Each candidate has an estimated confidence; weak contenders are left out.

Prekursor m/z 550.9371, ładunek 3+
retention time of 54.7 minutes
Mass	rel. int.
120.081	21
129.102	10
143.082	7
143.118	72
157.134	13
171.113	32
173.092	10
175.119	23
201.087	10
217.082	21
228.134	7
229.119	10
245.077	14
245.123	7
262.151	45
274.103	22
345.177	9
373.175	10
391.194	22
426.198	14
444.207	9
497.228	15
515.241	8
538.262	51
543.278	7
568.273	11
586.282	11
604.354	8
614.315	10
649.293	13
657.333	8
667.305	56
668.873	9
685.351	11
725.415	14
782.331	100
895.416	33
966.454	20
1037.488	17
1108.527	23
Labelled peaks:
120.08  immonium F
143.08  internal AA
143.12  a2
171.11  b2
175.12  y1
217.08  internal SE
228.13  internal GVA
229.12  internal LD
245.08  internal DE
245.12  y2-NH3
262.15  y2
274.10  internal SEG
391.19  y3
426.20  b5-H2O
444.21  b5
538.26  y4
543.28  b6
614.32  b7
649.29  y5-H2O
667.31  y5
685.35  b8
782.33  y6
895.42  y7
966.45  y8
1037.49  y9
1108.53  y10
Candidate: AVSEGVAAALDEFESR
Estimated confidence: near certain
Alternative assignments: none
Mods: none
Mass error: -0.1 ppm
Backbone bonds with an ion: 12 of 15
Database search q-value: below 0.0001
Protein match: Enoyl-CoA hydratase (FRAAL3799, Q0RJ70)
Position in protein: 30-45
Precursor neutral mass: 1649.789 Da

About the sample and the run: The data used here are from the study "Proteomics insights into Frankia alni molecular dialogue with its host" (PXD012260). The sample comes from Frankia alni ACN14a. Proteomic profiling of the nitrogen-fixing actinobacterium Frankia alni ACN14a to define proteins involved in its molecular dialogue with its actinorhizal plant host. Experimental condition: strain: ACN14a. The digest was prepared with trypsin. The instrument was Q Exactive.